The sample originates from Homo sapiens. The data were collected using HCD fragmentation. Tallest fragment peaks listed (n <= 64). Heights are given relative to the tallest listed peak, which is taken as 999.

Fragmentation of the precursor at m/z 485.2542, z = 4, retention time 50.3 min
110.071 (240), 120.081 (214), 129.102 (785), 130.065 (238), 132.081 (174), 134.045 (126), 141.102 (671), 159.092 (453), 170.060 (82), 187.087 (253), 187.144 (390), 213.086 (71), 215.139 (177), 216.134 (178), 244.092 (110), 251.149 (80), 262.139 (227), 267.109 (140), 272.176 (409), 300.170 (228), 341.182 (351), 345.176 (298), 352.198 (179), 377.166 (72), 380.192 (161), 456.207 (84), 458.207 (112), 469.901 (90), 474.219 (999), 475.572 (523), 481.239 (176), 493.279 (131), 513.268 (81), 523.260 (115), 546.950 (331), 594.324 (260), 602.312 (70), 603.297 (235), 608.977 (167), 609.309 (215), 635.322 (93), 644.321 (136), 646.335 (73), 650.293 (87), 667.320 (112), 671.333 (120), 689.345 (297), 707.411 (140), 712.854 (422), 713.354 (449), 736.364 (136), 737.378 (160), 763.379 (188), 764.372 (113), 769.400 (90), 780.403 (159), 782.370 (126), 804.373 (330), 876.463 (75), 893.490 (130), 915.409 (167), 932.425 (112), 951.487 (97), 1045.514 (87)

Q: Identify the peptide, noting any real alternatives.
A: {"LWTIHELLQDSKPDKD": "99%"}

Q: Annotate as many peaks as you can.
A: imm H 110.07, y1 134.05, imm W 159.09, TI-CO internal 187.14, PD internal 213.09, TI internal 215.14, SK internal 216.13, QD internal 244.09, IH internal 251.15, y2 262.14, HE internal 267.11, a2 272.18, b2 300.17, KPD internal 341.18, y6(2+) 345.18, TIH internal 352.20, y3 377.17, IHE internal 380.19, y4-H2O 456.21, y8-NH3(2+) 458.21, y4 474.22, y12(3+) 475.57, TIHE internal 481.24, IHEL internal 493.28, y13(3+) 513.27, y9(2+) 523.26, y14(3+) 546.95, y5 602.31, y15(3+) 608.98, y15(3+)+i 609.31, y11-H2O(2+) 635.32, y11(2+) 644.32, y6-H2O 671.33, y6 689.35, y12(2+) 712.85, y12(2+)+i 713.35, y13(2+) 769.40, b6 780.40, y7 804.37, b7 893.49, y8-NH3 915.41, y8 932.43, y9 1045.51

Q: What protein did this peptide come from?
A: Coiled-coil domain-containing protein 107 (CCDC107, Q8WV48), residues 153 to 168.